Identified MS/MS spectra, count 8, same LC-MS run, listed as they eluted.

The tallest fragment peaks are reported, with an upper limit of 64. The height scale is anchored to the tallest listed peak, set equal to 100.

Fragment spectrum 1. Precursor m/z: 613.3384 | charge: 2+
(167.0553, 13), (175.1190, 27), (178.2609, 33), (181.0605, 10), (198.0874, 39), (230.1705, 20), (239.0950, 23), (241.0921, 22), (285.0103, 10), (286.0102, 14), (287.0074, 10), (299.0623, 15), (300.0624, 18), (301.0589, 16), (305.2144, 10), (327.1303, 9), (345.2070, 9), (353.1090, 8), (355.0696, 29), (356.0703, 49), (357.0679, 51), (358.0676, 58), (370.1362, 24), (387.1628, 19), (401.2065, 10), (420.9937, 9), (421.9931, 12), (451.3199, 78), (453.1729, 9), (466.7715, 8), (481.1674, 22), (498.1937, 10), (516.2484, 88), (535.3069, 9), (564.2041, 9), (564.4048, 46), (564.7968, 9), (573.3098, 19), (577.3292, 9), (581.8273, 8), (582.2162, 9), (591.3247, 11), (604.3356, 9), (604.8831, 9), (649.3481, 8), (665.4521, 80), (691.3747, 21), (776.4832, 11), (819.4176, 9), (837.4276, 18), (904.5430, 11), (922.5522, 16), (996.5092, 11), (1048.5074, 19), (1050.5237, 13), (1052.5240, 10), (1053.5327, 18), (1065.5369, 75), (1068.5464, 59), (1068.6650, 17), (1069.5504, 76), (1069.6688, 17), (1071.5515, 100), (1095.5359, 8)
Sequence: (tmtpro)-TENSTLTR
Probability correct: 0.90
Alternative assignments: none
Fragment ions:
(167.0553, 13) ?, (175.1190, 27) y1, (178.2609, 33) ?, (181.0605, 10) ?, (198.0874, 39) ?, (230.1705, 20) ?, (239.0950, 23) ?, (241.0921, 22) ?, (285.0103, 10) ?, (286.0102, 14) ?, (287.0074, 10) ?, (299.0623, 15) ?, (300.0624, 18) ?, (301.0589, 16) ?, (305.2144, 10) tag ion, (327.1303, 9) ?, (345.2070, 9) ?, (353.1090, 8) ?, (355.0696, 29) ?, (356.0703, 49) ?, (357.0679, 51) ?, (358.0676, 58) ?, (370.1362, 24) ?, (387.1628, 19) ?, (401.2065, 10) ?, (420.9937, 9) ?, (421.9931, 12) ?, (451.3199, 78) ?, (453.1729, 9) ?, (466.7715, 8) ?, (481.1674, 22) ?, (498.1937, 10) ?, (516.2484, 88) ?, (535.3069, 9) b2, (564.2041, 9) ?, (564.4048, 46) ?, (564.7968, 9) ?, (573.3098, 19) ?, (577.3292, 9) y5, (581.8273, 8) ?, (582.2162, 9) ?, (591.3247, 11) ?, (604.3356, 9) parent-18(2+), (604.8831, 9) ?, (649.3481, 8) b3, (665.4521, 80) ?, (691.3747, 21) y6, (776.4832, 11) ?, (819.4176, 9) b5-18, (837.4276, 18) b5, (904.5430, 11) ?, (922.5522, 16) ?, (996.5092, 11) ?, (1048.5074, 19) ?, (1050.5237, 13) ?, (1052.5240, 10) ?, (1053.5327, 18) ?, (1065.5369, 75) ?, (1068.5464, 59) ?, (1068.6650, 17) ?, (1069.5504, 76) ?, (1069.6688, 17) ?, (1071.5515, 100) ?, (1095.5359, 8) ?

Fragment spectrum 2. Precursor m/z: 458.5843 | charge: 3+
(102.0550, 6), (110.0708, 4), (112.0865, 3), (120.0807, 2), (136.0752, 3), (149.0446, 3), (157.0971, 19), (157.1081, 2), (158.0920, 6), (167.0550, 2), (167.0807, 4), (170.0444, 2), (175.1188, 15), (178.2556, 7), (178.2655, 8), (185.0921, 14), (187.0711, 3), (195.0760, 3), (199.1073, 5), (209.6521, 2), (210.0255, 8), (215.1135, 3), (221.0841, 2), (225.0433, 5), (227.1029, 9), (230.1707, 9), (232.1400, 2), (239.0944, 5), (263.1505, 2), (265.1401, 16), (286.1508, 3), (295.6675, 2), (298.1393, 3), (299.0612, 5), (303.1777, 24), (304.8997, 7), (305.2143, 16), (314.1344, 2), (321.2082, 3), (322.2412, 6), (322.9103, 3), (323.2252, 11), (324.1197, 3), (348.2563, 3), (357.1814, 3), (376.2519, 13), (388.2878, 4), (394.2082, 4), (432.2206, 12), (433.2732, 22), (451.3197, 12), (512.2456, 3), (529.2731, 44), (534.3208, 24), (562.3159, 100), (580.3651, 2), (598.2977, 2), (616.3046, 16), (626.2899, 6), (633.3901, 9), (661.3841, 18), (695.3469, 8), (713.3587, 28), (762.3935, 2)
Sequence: (tmtpro)-AGEVPSPEAGR
Probability correct: 0.99
Alternative assignments: none
Fragment ions:
(102.0550, 6) imm(E), (110.0708, 4) ?, (112.0865, 3) imm(R-17), (120.0807, 2) ?, (136.0752, 3) ?, (149.0446, 3) ?, (157.0971, 19) internal PS-28, (157.1081, 2) y1-18, (158.0920, 6) y1-17, (167.0550, 2) ?, (167.0807, 4) internal PS-18, (170.0444, 2) ?, (175.1188, 15) y1, (178.2556, 7) ?, (178.2655, 8) ?, (185.0921, 14) internal PS, (187.0711, 3) internal GE, (195.0760, 3) ?, (199.1073, 5) internal PE-28, (209.6521, 2) ?, (210.0255, 8) ?, (215.1135, 3) y2-17, (221.0841, 2) ?, (225.0433, 5) ?, (227.1029, 9) internal PE, (230.1707, 9) ?, (232.1400, 2) y2, (239.0944, 5) ?, (263.1505, 2) ?, (265.1401, 16) y5(2+), (286.1508, 3) y3-17, (295.6675, 2) ?, (298.1393, 3) internal PEA, (299.0612, 5) ?, (303.1777, 24) y3, (304.8997, 7) ?, (305.2143, 16) tag ion, (314.1344, 2) internal SPE, (321.2082, 3) ?, (322.2412, 6) ?, (322.9103, 3) ?, (323.2252, 11) ?, (324.1197, 3) ?, (348.2563, 3) a1, (357.1814, 3) y7(2+), (376.2519, 13) b1, (388.2878, 4) ?, (394.2082, 4) ?, (432.2206, 12) y4, (433.2732, 22) b2, (451.3197, 12) ?, (512.2456, 3) y5-17, (529.2731, 44) y5, (534.3208, 24) a3, (562.3159, 100) b3, (580.3651, 2) ?, (598.2977, 2) y6-18, (616.3046, 16) y6, (626.2899, 6) ?, (633.3901, 9) a4, (661.3841, 18) b4, (695.3469, 8) y7-18, (713.3587, 28) y7, (762.3935, 2) ?

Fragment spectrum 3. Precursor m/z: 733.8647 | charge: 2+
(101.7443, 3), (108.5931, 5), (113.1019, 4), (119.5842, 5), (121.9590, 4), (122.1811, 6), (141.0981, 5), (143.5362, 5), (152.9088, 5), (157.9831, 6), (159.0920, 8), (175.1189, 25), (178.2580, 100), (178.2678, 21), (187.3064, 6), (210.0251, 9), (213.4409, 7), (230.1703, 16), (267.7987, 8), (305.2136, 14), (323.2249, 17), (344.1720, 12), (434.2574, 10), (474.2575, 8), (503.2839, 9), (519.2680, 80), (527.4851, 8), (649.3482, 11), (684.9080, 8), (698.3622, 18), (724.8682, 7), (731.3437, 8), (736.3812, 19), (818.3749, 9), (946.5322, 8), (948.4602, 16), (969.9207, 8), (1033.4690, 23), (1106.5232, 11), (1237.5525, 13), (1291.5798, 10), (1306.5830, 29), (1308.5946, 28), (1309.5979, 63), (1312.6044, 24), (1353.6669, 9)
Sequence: (tmtpro)-ESQSPDSAWR
Probability correct: 0.99
Alternative assignments: none
Fragment ions:
(101.7443, 3) ?, (108.5931, 5) ?, (113.1019, 4) ?, (119.5842, 5) ?, (121.9590, 4) ?, (122.1811, 6) ?, (141.0981, 5) ?, (143.5362, 5) ?, (152.9088, 5) ?, (157.9831, 6) ?, (159.0920, 8) imm(W), (175.1189, 25) y1, (178.2580, 100) ?, (178.2678, 21) ?, (187.3064, 6) ?, (210.0251, 9) ?, (213.4409, 7) ?, (230.1703, 16) ?, (267.7987, 8) ?, (305.2136, 14) tag ion, (323.2249, 17) ?, (344.1720, 12) y2-17, (434.2574, 10) b1, (474.2575, 8) ?, (503.2839, 9) b2-18, (519.2680, 80) y4, (527.4851, 8) ?, (649.3482, 11) b3, (684.9080, 8) ?, (698.3622, 18) ?, (724.8682, 7) ?, (731.3437, 8) y6, (736.3812, 19) b4, (818.3749, 9) y7, (946.5322, 8) ?, (948.4602, 16) b6, (969.9207, 8) ?, (1033.4690, 23) y9, (1106.5232, 11) b8, (1237.5525, 13) ?, (1291.5798, 10) ?, (1306.5830, 29) ?, (1308.5946, 28) ?, (1309.5979, 63) ?, (1312.6044, 24) ?, (1353.6669, 9) ?

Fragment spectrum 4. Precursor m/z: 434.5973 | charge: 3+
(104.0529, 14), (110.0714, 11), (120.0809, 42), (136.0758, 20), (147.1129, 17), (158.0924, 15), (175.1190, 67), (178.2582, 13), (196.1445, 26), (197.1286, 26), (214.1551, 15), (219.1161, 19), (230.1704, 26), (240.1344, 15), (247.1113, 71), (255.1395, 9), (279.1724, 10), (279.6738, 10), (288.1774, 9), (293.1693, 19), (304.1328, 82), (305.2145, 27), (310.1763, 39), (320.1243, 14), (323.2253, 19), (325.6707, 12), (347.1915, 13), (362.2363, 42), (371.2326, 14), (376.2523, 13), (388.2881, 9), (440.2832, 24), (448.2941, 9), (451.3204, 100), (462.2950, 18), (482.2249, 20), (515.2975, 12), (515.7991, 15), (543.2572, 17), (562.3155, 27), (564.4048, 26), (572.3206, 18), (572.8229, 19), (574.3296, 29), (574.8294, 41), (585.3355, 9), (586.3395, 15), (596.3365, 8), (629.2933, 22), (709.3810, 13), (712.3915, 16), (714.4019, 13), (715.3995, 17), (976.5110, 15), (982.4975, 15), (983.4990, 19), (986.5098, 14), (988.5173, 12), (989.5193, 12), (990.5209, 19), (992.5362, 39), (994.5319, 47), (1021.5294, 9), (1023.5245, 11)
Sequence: (tmtpro)-GM(ox)GTALK(tmtpro)
Probability correct: 0.90
Alternative assignments: none
Fragment ions:
(104.0529, 14) imm(M), (110.0714, 11) ?, (120.0809, 42) ?, (136.0758, 20) ?, (147.1129, 17) ?, (158.0924, 15) ?, (175.1190, 67) ?, (178.2582, 13) ?, (196.1445, 26) ?, (197.1286, 26) ?, (214.1551, 15) ?, (219.1161, 19) ?, (230.1704, 26) ?, (240.1344, 15) ?, (247.1113, 71) ?, (255.1395, 9) ?, (279.1724, 10) ?, (279.6738, 10) ?, (288.1774, 9) ?, (293.1693, 19) ?, (304.1328, 82) ?, (305.2145, 27) tag ion, (310.1763, 39) ?, (320.1243, 14) ?, (323.2253, 19) ?, (325.6707, 12) ?, (347.1915, 13) ?, (362.2363, 42) b1, (371.2326, 14) ?, (376.2523, 13) ?, (388.2881, 9) ?, (440.2832, 24) ?, (448.2941, 9) ?, (451.3204, 100) y1, (462.2950, 18) ?, (482.2249, 20) ?, (515.2975, 12) ?, (515.7991, 15) ?, (543.2572, 17) ?, (562.3155, 27) ?, (564.4048, 26) y2, (572.3206, 18) ?, (572.8229, 19) ?, (574.3296, 29) ?, (574.8294, 41) ?, (585.3355, 9) ?, (586.3395, 15) ?, (596.3365, 8) ?, (629.2933, 22) ?, (709.3810, 13) ?, (712.3915, 16) ?, (714.4019, 13) ?, (715.3995, 17) ?, (976.5110, 15) ?, (982.4975, 15) ?, (983.4990, 19) ?, (986.5098, 14) ?, (988.5173, 12) ?, (989.5193, 12) ?, (990.5209, 19) ?, (992.5362, 39) ?, (994.5319, 47) ?, (1021.5294, 9) ?, (1023.5245, 11) ?

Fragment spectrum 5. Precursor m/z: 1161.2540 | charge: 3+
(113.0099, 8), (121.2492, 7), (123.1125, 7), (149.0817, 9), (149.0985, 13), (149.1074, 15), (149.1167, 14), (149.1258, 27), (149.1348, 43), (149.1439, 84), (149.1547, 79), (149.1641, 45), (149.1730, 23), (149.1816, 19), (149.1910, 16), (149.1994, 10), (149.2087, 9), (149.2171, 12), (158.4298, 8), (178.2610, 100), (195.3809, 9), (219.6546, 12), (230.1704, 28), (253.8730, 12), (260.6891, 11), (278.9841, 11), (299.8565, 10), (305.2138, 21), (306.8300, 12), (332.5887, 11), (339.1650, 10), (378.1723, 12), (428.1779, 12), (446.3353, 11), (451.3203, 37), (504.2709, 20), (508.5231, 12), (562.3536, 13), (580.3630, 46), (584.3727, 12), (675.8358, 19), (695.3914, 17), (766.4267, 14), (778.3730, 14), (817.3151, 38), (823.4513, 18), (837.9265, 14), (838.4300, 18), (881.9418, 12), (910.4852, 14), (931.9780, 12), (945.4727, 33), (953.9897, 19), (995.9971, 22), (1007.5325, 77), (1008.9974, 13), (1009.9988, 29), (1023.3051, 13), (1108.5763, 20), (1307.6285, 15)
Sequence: (ac)-MEEGGRDK(tmtpro)TPVQSQQPSATTPSGADEK(tmtpro)
Probability correct: 0.90
Alternative assignments: none
Fragment ions:
(113.0099, 8) ?, (121.2492, 7) ?, (123.1125, 7) ?, (149.0817, 9) ?, (149.0985, 13) ?, (149.1074, 15) ?, (149.1167, 14) ?, (149.1258, 27) ?, (149.1348, 43) ?, (149.1439, 84) ?, (149.1547, 79) ?, (149.1641, 45) ?, (149.1730, 23) ?, (149.1816, 19) ?, (149.1910, 16) ?, (149.1994, 10) ?, (149.2087, 9) ?, (149.2171, 12) ?, (158.4298, 8) ?, (178.2610, 100) ?, (195.3809, 9) ?, (219.6546, 12) ?, (230.1704, 28) ?, (253.8730, 12) ?, (260.6891, 11) ?, (278.9841, 11) ?, (299.8565, 10) ?, (305.2138, 21) tag ion, (306.8300, 12) ?, (332.5887, 11) ?, (339.1650, 10) ?, (378.1723, 12) ?, (428.1779, 12) internal PSGAD, (446.3353, 11) ?, (451.3203, 37) y1, (504.2709, 20) y7(2+), (508.5231, 12) ?, (562.3536, 13) y2-18, (580.3630, 46) y2, (584.3727, 12) ?, (675.8358, 19) b9(2+), (695.3914, 17) y3, (766.4267, 14) y4, (778.3730, 14) ?, (817.3151, 38) b7, (823.4513, 18) y5, (837.9265, 14) b12(2+), (838.4300, 18) b12(2+) M+1, (881.9418, 12) ?, (910.4852, 14) y6, (931.9780, 12) ?, (945.4727, 33) b14(2+), (953.9897, 19) ?, (995.9971, 22) ?, (1007.5325, 77) y7, (1008.9974, 13) ?, (1009.9988, 29) ?, (1023.3051, 13) ?, (1108.5763, 20) y8, (1307.6285, 15) ?

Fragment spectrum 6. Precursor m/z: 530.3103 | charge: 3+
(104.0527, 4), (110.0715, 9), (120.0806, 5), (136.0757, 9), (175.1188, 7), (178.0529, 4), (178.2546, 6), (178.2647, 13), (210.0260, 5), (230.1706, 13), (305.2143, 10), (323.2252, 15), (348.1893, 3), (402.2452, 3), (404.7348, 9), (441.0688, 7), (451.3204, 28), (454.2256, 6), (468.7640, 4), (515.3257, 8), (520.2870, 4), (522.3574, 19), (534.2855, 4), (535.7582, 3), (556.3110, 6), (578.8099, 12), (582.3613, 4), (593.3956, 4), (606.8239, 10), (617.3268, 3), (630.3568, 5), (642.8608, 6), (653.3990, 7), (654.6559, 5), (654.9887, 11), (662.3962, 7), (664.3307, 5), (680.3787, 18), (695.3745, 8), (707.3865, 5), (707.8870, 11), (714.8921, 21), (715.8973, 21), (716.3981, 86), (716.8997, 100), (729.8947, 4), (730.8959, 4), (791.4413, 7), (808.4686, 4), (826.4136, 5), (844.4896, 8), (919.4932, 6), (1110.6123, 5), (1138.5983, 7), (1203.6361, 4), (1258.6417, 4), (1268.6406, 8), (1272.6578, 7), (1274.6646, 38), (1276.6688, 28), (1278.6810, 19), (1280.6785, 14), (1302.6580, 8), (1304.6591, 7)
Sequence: (tmtpro)-ARFEQMAK(tmtpro)
Probability correct: 0.99
Alternative assignments: none
Fragment ions:
(104.0527, 4) imm(M), (110.0715, 9) ?, (120.0806, 5) imm(F), (136.0757, 9) ?, (175.1188, 7) ?, (178.0529, 4) ?, (178.2546, 6) ?, (178.2647, 13) ?, (210.0260, 5) ?, (230.1706, 13) ?, (305.2143, 10) tag ion, (323.2252, 15) ?, (348.1893, 3) ?, (402.2452, 3) ?, (404.7348, 9) b4(2+), (441.0688, 7) ?, (451.3204, 28) y1, (454.2256, 6) ?, (468.7640, 4) b5(2+), (515.3257, 8) b2-17, (520.2870, 4) y6-18(2+), (522.3574, 19) y2, (534.2855, 4) b6(2+), (535.7582, 3) ?, (556.3110, 6) ?, (578.8099, 12) ?, (582.3613, 4) ?, (593.3956, 4) ?, (606.8239, 10) ?, (617.3268, 3) ?, (630.3568, 5) ?, (642.8608, 6) ?, (653.3990, 7) y3, (654.6559, 5) ?, (654.9887, 11) ?, (662.3962, 7) b3-17, (664.3307, 5) ?, (680.3787, 18) ?, (695.3745, 8) ?, (707.3865, 5) ?, (707.8870, 11) ?, (714.8921, 21) ?, (715.8973, 21) ?, (716.3981, 86) ?, (716.8997, 100) ?, (729.8947, 4) ?, (730.8959, 4) ?, (791.4413, 7) b4-17, (808.4686, 4) b4, (826.4136, 5) ?, (844.4896, 8) ?, (919.4932, 6) b5-17, (1110.6123, 5) a7, (1138.5983, 7) b7, (1203.6361, 4) ?, (1258.6417, 4) ?, (1268.6406, 8) ?, (1272.6578, 7) ?, (1274.6646, 38) ?, (1276.6688, 28) ?, (1278.6810, 19) ?, (1280.6785, 14) ?, (1302.6580, 8) ?, (1304.6591, 7) ?

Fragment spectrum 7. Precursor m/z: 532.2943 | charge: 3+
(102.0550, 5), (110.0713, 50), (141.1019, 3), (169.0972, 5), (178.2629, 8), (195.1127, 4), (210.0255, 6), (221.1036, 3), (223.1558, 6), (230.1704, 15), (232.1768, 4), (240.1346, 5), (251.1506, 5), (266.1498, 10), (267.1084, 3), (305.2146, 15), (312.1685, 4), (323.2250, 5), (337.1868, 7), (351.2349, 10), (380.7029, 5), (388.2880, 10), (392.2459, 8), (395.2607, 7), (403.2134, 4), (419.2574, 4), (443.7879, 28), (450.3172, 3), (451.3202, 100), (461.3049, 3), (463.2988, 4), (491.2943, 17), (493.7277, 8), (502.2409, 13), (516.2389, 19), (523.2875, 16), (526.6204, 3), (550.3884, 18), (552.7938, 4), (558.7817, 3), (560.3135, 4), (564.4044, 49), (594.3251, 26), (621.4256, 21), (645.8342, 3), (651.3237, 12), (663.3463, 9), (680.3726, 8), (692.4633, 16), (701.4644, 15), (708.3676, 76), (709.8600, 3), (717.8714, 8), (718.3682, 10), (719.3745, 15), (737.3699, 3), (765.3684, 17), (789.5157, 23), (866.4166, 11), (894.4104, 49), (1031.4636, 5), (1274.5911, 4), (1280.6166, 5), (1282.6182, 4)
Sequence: (tmtpro)-WC(cam)NEHLK(tmtpro)
Probability correct: 0.99
Alternative assignments: none
Fragment ions:
(102.0550, 5) imm(E), (110.0713, 50) imm(H), (141.1019, 3) ?, (169.0972, 5) ?, (178.2629, 8) ?, (195.1127, 4) ?, (210.0255, 6) ?, (221.1036, 3) ?, (223.1558, 6) internal HL-28, (230.1704, 15) ?, (232.1768, 4) ?, (240.1346, 5) ?, (251.1506, 5) internal HL, (266.1498, 10) ?, (267.1084, 3) internal EH, (305.2146, 15) tag ion, (312.1685, 4) ?, (323.2250, 5) ?, (337.1868, 7) ?, (351.2349, 10) y3(2+), (380.7029, 5) ?, (388.2880, 10) ?, (392.2459, 8) ?, (395.2607, 7) ?, (403.2134, 4) ?, (419.2574, 4) ?, (443.7879, 28) ?, (450.3172, 3) ?, (451.3202, 100) y1, (461.3049, 3) ?, (463.2988, 4) a1, (491.2943, 17) b1, (493.7277, 8) ?, (502.2409, 13) ?, (516.2389, 19) b5(2+), (523.2875, 16) ?, (526.6204, 3) parent-17(3+), (550.3884, 18) ?, (552.7938, 4) y6(2+), (558.7817, 3) ?, (560.3135, 4) ?, (564.4044, 49) y2, (594.3251, 26) ?, (621.4256, 21) ?, (645.8342, 3) ?, (651.3237, 12) b2, (663.3463, 9) ?, (680.3726, 8) ?, (692.4633, 16) ?, (701.4644, 15) y3, (708.3676, 76) ?, (709.8600, 3) ?, (717.8714, 8) ?, (718.3682, 10) ?, (719.3745, 15) ?, (737.3699, 3) a3, (765.3684, 17) b3, (789.5157, 23) ?, (866.4166, 11) a4, (894.4104, 49) b4, (1031.4636, 5) b5, (1274.5911, 4) ?, (1280.6166, 5) ?, (1282.6182, 4) ?
Probably co-isolated: (tmtpro)-SMANPPAAVK(tmtpro) (3+), giving b2 523.2875, y2 550.3884, b3 594.3251, y3 621.4256, y4 692.4633, b4 708.3676, y5 789.5157

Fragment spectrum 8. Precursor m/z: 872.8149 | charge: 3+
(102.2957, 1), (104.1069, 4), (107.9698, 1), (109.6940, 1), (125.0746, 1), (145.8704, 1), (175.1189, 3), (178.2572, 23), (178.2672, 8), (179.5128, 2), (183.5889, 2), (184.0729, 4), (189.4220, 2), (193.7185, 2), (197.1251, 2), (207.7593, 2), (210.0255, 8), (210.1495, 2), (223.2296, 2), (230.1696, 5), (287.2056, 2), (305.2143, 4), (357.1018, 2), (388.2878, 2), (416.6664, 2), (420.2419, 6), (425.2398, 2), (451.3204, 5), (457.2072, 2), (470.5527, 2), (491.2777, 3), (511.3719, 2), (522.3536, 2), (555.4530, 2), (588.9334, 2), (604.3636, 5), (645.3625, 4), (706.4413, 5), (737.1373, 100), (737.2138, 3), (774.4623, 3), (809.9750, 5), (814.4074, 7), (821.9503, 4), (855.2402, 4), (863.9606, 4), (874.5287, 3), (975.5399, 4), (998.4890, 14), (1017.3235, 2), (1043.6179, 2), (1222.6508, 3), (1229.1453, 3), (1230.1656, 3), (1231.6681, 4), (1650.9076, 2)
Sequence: (tmtpro)-DALLGSNPNK(tmtpro)PSPPSSPSSR
Probability correct: 0.90
Alternative assignments: none
Fragment ions:
(102.2957, 1) ?, (104.1069, 4) ?, (107.9698, 1) ?, (109.6940, 1) ?, (125.0746, 1) ?, (145.8704, 1) ?, (175.1189, 3) y1, (178.2572, 23) ?, (178.2672, 8) ?, (179.5128, 2) ?, (183.5889, 2) ?, (184.0729, 4) ?, (189.4220, 2) ?, (193.7185, 2) ?, (197.1251, 2) ?, (207.7593, 2) ?, (210.0255, 8) ?, (210.1495, 2) ?, (223.2296, 2) ?, (230.1696, 5) ?, (287.2056, 2) ?, (305.2143, 4) tag ion, (357.1018, 2) ?, (388.2878, 2) ?, (416.6664, 2) ?, (420.2419, 6) b1, (425.2398, 2) ?, (451.3204, 5) ?, (457.2072, 2) ?, (470.5527, 2) ?, (491.2777, 3) b2, (511.3719, 2) ?, (522.3536, 2) ?, (555.4530, 2) ?, (588.9334, 2) ?, (604.3636, 5) b3, (645.3625, 4) ?, (706.4413, 5) ?, (737.1373, 100) ?, (737.2138, 3) ?, (774.4623, 3) b5, (809.9750, 5) b10(2+), (814.4074, 7) y8, (821.9503, 4) ?, (855.2402, 4) ?, (863.9606, 4) ?, (874.5287, 3) ?, (975.5399, 4) b7, (998.4890, 14) y10, (1017.3235, 2) ?, (1043.6179, 2) ?, (1222.6508, 3) ?, (1229.1453, 3) ?, (1230.1656, 3) ?, (1231.6681, 4) ?, (1650.9076, 2) ?

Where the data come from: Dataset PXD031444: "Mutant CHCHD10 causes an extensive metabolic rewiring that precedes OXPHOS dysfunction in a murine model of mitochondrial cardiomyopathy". This sample is of Mus musculus origin. Sample details: material: heart. The peptides result from digestion with trypsin. The measurements used Orbitrap Fusion Lumos as the mass spectrometer and HCD for fragmentation.